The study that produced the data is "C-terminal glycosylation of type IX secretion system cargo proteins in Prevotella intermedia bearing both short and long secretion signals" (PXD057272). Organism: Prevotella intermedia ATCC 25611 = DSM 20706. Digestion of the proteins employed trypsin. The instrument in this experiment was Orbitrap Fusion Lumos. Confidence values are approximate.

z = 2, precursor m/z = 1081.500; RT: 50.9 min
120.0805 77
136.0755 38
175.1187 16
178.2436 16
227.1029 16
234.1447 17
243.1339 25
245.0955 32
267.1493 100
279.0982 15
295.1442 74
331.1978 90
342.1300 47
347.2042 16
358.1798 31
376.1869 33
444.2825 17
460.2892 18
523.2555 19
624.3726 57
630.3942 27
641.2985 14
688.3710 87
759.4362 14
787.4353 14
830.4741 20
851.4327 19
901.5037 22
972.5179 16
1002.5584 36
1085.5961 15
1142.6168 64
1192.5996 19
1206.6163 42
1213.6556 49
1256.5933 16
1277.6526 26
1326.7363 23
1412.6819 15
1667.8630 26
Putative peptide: FFLDYGYGYANYPM[+15.9949]LPSK, 0.90
Mods: oxidation on M14; Chemical formula: C105H140N20O28S; Measured neutral mass: 2160.985 Da
Labelled peaks: 234.1447: y_2, 331.1978: y_3, 444.2825: y_4, 688.3710: y_6, 851.4327: y_7, 1256.5933: y_11, 295.1442: b_2, 523.2555: b_4, 624.3726: y_6-CH4SO, 787.4353: y_7-CH4SO, 972.5179: y_9-CH4SO, 1192.5996: y_11-CH4SO, 1412.6819: y_13-CH4SO, 267.1493: a_2, 245.0955: PM[+15.9949] internal, 279.0982: DY internal, 358.1798: PM[+15.9949]L internal, 376.1869: FLD internal, 120.0805: F immonium, 136.0755: Y immonium